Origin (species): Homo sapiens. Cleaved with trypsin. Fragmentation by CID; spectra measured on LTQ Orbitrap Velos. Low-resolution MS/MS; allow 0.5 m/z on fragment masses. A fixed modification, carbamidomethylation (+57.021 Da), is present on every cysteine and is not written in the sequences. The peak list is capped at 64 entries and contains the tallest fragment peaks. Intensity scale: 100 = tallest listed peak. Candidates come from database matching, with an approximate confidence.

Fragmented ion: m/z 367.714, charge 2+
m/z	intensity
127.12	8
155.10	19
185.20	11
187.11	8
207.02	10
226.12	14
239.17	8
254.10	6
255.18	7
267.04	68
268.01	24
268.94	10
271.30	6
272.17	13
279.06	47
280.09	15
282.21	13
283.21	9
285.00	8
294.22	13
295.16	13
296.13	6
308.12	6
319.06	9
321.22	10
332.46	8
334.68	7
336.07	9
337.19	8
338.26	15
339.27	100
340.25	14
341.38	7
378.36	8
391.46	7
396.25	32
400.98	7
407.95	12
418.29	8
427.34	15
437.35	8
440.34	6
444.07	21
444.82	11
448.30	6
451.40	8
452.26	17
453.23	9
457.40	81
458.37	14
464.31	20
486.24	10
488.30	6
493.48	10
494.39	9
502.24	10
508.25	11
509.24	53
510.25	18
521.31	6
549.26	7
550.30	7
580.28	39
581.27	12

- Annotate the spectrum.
  185.20 is y1 +R[+10.0083], 282.21 is y2 +P, 339.27 is y3 +G, 452.26 is y4 +L, 509.24 is y5 +G, 580.28 is y6 +A, 155.10 is b2 +GP, 226.12 is b3 +A, 396.25 is b5 +GL, 550.30 is b7 +GP, 321.22 is y3-H2O, 127.12 is a2, 510.25 is y5 M+1, 581.27 is y6 M+1

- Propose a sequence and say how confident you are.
  #1 GPAGLGPR[+10.0083]: confident, 99%